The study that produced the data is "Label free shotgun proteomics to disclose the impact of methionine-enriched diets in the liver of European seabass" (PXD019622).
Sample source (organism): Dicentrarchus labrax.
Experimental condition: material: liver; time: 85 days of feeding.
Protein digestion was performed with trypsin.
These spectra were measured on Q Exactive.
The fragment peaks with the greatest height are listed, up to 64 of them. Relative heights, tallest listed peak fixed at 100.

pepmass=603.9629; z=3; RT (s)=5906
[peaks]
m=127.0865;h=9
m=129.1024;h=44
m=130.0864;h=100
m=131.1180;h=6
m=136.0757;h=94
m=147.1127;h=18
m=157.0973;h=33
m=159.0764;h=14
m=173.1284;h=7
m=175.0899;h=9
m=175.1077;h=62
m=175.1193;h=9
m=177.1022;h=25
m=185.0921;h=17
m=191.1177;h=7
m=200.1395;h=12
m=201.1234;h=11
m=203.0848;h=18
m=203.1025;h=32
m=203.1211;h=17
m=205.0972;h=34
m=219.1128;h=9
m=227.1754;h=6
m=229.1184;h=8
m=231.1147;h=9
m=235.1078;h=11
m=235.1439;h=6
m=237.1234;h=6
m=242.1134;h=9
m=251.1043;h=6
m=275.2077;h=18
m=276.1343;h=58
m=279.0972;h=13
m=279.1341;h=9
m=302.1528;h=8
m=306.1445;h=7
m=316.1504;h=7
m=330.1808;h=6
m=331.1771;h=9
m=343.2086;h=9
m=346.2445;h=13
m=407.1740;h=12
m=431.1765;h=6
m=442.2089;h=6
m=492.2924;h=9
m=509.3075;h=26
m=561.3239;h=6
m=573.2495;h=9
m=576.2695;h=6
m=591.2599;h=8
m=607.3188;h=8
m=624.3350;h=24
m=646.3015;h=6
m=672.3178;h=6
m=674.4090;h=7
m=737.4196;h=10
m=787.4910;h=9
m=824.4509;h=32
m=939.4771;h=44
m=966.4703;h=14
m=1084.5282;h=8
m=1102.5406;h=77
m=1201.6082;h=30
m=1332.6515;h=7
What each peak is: 147.1127 (y1 +K), 275.2077 (y2 +K), 346.2445 (y3 +A), 509.3075 (y4 +Y), 624.3350 (y5 +D), 737.4196 (y6 +L), 824.4509 (y7 +S), 939.4771 (y8 +D), 1102.5406 (y9 +Y), 1201.6082 (y10 +V), 1332.6515 (y11 +M), 203.1025 (b2 +TT), 129.1024 (y1-H2O), 130.0864 (y1-NH3), 1084.5282 (y9-H2O), 185.0921 (b2-H2O), 242.1134 (b3-H2O), 591.2599 (b6-H2O), 175.1077 (a2), 159.0764 (internal-TG), 173.1284 (internal-SL-CO), 175.0899 (internal-AM-CO), 177.1022 (internal-GF-CO), 191.1177 (internal-FA-CO), 200.1395 (internal-AK), 201.1234 (internal-SL), 203.0848 (internal-AM), 203.1211 (internal-MV-CO), 205.0972 (internal-GF), 219.1128 (internal-FA), 229.1184 (internal-LD), 231.1147 (internal-MV), 235.1078 (internal-YA), 251.1043 (internal-YD-CO), 276.1343 (internal-GFA), 279.0972 (internal-YD), 302.1528 (internal-AMV), 306.1445 (internal-TGF), 316.1504 (internal-DSL), 407.1740 (internal-GFAM), 431.1765 (internal-DSLD), 136.0757 (immonium Y)
Best match: TTGFAMVYDSLDYAKK
P(correct): 0.99
Formula: C82H124N18O26S
Calculated monoisotopic mass: 1808.8655 Da
Error: +0.8 ppm
Share of listed intensity explained: 84%
Taxon: Dicentrarchus labrax
Observed mass: 1808.867 Da